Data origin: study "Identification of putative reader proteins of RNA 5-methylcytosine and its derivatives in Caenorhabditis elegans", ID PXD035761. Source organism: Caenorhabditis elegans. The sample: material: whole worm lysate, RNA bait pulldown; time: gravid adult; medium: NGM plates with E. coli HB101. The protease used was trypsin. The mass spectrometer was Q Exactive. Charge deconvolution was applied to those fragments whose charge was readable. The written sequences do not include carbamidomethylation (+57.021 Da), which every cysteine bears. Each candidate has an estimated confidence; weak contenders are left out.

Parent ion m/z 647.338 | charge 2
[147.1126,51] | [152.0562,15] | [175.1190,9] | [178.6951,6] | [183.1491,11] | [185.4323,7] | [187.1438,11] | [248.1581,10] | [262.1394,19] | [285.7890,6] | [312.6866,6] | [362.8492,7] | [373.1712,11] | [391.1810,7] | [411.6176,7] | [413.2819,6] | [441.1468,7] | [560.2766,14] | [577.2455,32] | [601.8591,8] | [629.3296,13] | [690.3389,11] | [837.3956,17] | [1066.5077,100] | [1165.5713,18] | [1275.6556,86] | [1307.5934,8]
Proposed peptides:
- KVTQFLGEEDK - 0.99
Mods: none
Molecular formula: C57H92N14O20
Intensity explained: 50%
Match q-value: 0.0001
Order not fixed by the main ion series: T3-Q4, F5-L6, G7-E8
Explained peaks:
y1	147.1126
y2	262.1394
y3-H2O	373.1712
y3	391.1810
y5	577.2455
y7	837.3956
y9	1066.5077
y10	1165.5713